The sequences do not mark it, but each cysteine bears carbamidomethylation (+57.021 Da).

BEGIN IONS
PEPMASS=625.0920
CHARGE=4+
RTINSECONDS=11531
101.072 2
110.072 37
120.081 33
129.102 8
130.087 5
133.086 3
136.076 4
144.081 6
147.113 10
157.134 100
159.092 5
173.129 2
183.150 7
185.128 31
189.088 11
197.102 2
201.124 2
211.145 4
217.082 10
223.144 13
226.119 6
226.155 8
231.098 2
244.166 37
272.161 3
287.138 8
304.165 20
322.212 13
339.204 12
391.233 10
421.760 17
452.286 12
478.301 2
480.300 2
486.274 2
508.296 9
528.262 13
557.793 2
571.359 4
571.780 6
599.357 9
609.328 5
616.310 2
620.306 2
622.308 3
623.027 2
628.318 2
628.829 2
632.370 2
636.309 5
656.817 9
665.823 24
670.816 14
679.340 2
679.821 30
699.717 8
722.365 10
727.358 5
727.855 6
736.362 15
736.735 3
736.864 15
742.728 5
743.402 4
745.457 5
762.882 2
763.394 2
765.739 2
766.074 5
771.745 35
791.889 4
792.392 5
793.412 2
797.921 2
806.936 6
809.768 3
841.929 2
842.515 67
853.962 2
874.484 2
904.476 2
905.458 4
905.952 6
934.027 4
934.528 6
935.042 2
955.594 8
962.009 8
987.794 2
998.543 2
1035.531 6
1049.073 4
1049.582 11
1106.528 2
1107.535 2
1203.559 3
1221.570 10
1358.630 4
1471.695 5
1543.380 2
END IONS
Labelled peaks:
imm Q	101.072
imm H	110.072
imm F	120.081
y1-H2O	129.102
y1-NH3	130.087
y1	147.113
a2	157.134
int(LS-CO)	173.129
int(LP-CO)	183.150
b2	185.128
int(SE-CO)	189.088
int(LS)	201.124
int(LP)	211.145
int(SE)	217.082
y2-H2O	226.155
int(ET)	231.098
y2	244.166
b3	272.161
int(PIQ)	339.204
y3	391.233
y7 2+	421.760
int(LPIQ)	452.286
y8 2+	478.301
int(QLFP)	486.274
int(PIQLF)	599.357
b11 2+	616.310
y16 3+	623.027
y5	632.370
y18 3+	699.717
y19 3+	742.728
y6	745.457
b14-H2O 2+	762.882
y20 3+	771.745
y7	842.515
y16 2+	934.027
y16 2+ isotope	934.528
y8	955.594
y17 2+	998.543
y18 2+	1049.073
Hits:
#1 ALSETESPRLFSSHLPIQLFPK, 99%
Elemental formula: C115H181N29O33 | Error: +0.5 ppm | Share of listed intensity explained: 58% | Bonds covered: 13 of 21 | From protein: Sulfotransferase 2A1 (SULT2A1, Q06520) | Protein positions: 86-107 | Order not shown by the fragments: A1-L2, S7-F11, S12-H14, Q18-L19

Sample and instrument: The sample originates from Homo sapiens. The sample: method: Q Exactive, LC-MS/MS. Fragmented using HCD.